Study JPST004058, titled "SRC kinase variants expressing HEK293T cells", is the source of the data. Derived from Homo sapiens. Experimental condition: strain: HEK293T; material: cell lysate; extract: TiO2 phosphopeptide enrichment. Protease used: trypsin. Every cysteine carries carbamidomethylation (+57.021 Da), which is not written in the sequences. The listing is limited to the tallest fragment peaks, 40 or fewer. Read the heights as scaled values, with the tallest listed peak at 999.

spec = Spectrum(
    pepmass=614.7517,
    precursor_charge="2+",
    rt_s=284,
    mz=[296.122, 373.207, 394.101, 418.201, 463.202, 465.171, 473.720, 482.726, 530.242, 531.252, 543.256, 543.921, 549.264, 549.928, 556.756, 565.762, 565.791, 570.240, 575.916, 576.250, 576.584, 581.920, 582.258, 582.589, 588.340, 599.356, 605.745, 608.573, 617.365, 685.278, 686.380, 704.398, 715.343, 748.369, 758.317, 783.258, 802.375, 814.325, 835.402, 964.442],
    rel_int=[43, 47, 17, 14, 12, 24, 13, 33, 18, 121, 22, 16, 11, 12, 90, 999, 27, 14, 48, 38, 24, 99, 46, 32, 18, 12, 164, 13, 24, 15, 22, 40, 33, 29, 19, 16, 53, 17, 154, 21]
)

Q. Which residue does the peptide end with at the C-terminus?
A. It is lysine (K).

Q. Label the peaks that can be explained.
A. y3 +PEK at 373.207; y5 +SK at 588.340; y6 +C at 748.369; y7 +S at 835.402; y7(2+) at 418.201; y8 +E at 964.442; y8(2+) at 482.726; y9(2+) +P at 531.252; b3 +S(+79.97)PE at 394.101; y8-H2O(2+) at 473.720; b3-H3PO4 at 296.122; b7-H3PO4 at 758.317; parent-H3PO4(2+) at 565.762; parent-H2O(2+) at 605.745; internal-SCSK at 463.202

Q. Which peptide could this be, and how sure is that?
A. S(+79.97)PESCSKPEK, firm, 99%

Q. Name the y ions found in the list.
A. y3, y5, y6, y7, y8 and y9.

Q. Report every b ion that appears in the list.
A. b3.

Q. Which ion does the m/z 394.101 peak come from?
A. m/z 394.101 = b3; the first 3 residues (SPE), charge 1+.

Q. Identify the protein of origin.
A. Protein ENL (MLLT1, Q03111), residues 475 to 484.